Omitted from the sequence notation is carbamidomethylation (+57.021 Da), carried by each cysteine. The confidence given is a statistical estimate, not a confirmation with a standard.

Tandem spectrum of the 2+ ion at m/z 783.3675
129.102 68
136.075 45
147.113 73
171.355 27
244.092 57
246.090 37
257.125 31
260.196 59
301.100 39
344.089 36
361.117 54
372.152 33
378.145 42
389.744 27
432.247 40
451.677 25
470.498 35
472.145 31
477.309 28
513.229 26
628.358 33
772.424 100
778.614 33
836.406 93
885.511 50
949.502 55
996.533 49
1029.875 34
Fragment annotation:
ion	m/z
y8-CH4SO+	772.424
y1+	147.113
y1-H2O+	129.102
y2+	260.196
y9+	949.502
b3+	361.117
y4+	432.247
b2+	246.090
b3-NH3+	344.089
internal-DQQ	372.152
b4-NH3+	472.145
ID: MNDQQLGSLM(+15.99)GDIK
Match probability: 99%
Modified residues: oxidation on M10
Precursor mass error: -1.3 ppm
Intensity explained: 46%
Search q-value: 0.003
Observed mass: 1564.720 Da
Residues the ladder does not order: M1-N2, L6-M10, G11-D12

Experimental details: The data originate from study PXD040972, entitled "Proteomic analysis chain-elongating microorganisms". Conditions of this sample: organism: Clostridium kluyveri-dominated enrichment culture; material: cell pellet; medium: mineral medium. The enzyme used for digestion was trypsin. The peptide ions were fragmented by HCD; the mass spectrometer was Q Exactive.